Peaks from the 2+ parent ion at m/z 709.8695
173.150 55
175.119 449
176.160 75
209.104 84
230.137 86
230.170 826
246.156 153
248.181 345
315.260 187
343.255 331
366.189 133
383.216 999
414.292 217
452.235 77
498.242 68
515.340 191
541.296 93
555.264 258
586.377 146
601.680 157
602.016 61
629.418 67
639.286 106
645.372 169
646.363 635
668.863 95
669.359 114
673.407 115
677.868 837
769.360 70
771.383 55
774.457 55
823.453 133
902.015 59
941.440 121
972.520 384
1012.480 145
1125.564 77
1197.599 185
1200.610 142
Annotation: 175.119 y1 | 230.170 cleaved tag | 246.156 y2 | 315.260 a1 | 343.255 b1 | 366.189 y3-NH3 | 383.216 y3 | 414.292 b2 | 498.242 y4 | 515.340 b3 | 586.377 b4 | 673.407 b5 | 677.868 prec-CH4SO 2+ | 769.360 y7-CH4SO | 774.457 b6 | 941.440 y9-CH4SO | 972.520 b8-CH4SO | 1012.480 y10-CH4SO
Assignment: [+229.1629]-LATASTM[+15.9949]DHAR, probability 99%
Modified residues: a TMT 6/10/11-plex tag on the N-terminus and oxidation on M7
Monoisotopic mass: 1417.7187 Da
Matched intensity: 63%
Bond coverage: 10 of 10
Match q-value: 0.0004
Species: Mus musculus
Observed mass: 1417.724 Da
Specificity: one end was not made by the enzyme

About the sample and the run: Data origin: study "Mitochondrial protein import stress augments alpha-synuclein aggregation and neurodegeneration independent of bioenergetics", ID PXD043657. The biological material was derived from Mus musculus. Conditions of this sample: material: spinal cord, Triton X-100 insoluble fraction; extract: 0.5% Triton X-100 insoluble fraction. Peptides were produced with trypsin as the protease. Acquisition instrument: Orbitrap Fusion Lumos.